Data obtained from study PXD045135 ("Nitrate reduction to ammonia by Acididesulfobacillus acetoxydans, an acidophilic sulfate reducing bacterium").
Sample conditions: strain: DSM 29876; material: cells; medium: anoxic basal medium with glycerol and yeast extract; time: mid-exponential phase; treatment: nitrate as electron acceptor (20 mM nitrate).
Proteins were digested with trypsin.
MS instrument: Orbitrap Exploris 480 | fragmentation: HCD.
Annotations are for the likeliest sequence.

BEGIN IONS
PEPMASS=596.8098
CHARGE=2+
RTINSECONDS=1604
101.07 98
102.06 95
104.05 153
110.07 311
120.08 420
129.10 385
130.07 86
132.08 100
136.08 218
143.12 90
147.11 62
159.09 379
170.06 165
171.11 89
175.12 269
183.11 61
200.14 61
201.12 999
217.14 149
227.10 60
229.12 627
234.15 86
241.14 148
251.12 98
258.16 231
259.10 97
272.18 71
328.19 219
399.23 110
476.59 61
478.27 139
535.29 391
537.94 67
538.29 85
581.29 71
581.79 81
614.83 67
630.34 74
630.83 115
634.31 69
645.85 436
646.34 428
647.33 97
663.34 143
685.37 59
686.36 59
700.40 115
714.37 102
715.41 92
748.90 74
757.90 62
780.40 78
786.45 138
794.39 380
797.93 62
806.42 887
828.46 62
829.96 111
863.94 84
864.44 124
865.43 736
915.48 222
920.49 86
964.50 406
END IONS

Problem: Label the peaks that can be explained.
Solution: {"147.11": "y1", "234.15": "y2", "478.27": "y4", "535.29": "y5", "663.34": "y6", "794.39": "y7", "865.43": "y8", "964.50": "y9", "229.12": "b2", "328.19": "b3", "399.23": "b4", "129.10": "y1-H2O", "201.12": "a2", "101.07": "imm. Q", "104.05": "imm. M", "120.08": "imm. F"}

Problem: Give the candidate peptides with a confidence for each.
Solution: DIVAMQGPFSK
Est. probability: 0.99